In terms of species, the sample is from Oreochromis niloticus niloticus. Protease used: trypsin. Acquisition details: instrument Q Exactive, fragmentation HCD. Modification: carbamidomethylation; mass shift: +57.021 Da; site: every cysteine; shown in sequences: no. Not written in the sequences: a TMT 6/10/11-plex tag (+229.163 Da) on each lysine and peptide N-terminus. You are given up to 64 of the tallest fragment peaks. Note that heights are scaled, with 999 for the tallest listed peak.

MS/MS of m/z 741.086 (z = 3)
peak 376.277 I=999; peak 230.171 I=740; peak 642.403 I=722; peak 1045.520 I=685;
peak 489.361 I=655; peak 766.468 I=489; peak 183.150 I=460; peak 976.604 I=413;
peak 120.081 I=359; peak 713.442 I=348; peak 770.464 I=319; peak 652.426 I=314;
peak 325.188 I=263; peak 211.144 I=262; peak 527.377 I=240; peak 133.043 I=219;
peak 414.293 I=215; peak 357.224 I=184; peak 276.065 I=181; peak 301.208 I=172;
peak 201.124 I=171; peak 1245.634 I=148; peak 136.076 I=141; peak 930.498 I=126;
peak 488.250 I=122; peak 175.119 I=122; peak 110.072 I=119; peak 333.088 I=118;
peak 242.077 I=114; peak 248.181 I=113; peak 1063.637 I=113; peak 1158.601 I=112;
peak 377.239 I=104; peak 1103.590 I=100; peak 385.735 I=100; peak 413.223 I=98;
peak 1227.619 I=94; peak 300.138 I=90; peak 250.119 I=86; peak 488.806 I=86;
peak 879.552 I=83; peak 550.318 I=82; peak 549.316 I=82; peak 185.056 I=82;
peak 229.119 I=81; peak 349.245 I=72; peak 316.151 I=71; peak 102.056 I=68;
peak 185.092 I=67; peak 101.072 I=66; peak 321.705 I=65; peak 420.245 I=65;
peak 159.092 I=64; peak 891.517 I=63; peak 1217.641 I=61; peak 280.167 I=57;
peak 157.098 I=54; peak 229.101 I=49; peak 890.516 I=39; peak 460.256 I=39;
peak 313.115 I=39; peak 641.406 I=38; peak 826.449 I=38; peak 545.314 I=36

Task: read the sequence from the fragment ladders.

The 3+ precursor ion, m/z 741.086, has neutral mass 2220.236 Da.

Stepping through the y ions from the C-terminus, beginning from water plus a proton (19.018):
y1 376.277: +357.259 = K(+229.16)
y2 489.361: +113.084 = L/I
y3 652.426: +163.065 = Y
y4 766.468: +114.042 = N
y5 879.552: +113.084 = L/I
y6 976.604: +97.052 = P
y7 1063.637: +87.033 = S
Spacing between the final y ion and MH+: 1157.61 = unidentified residues

The b series goes from the N-terminus, and its starting value is a proton (1.007):
b1 301.208: +300.201 = A with the terminal +229.16
b2 414.293: +113.085 = L/I
b3 527.377: +113.084 = L/I
b4 642.403: +115.026 = D
b5 713.442: +71.039 = A
b6 770.464: +57.022 = G
b7 930.498: +160.034 = C(+57.02)
b8 1045.520: +115.022 = D
b9 1158.601: +113.081 = L/I
b10 1245.634: +87.033 = S

So the match is ALLDAGCDLSPLNYIK, and its mass works out to 2220.223 Da. These steps cannot tell L from I.

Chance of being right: 0.99
Interpreted peaks: {"376.277": "y1", "489.361": "y2", "652.426": "y3", "766.468": "y4", "879.552": "y5", "976.604": "y6", "488.806": "y6++", "1063.637": "y7", "301.208": "b1", "414.293": "b2", "527.377": "b3", "642.403": "b4", "713.442": "b5", "770.464": "b6", "930.498": "b7", "1045.520": "b8", "1158.601": "b9", "1245.634": "b10", "1227.619": "b10-H2O", "1217.641": "a10", "157.098": "int(SP-CO)", "183.150": "int(PL-CO)", "185.092": "int(SP)", "201.124": "int(LS)", "211.144": "int(PL)", "229.119": "int(LD)", "276.065": "int(CD)", "316.151": "int(DLS)", "325.188": "int(PLN)", "333.088": "int(GCD)", "488.250": "int(PLNY)", "133.043": "imm(C(cam))", "136.076": "imm(Y)", "230.171": "cleaved tag"}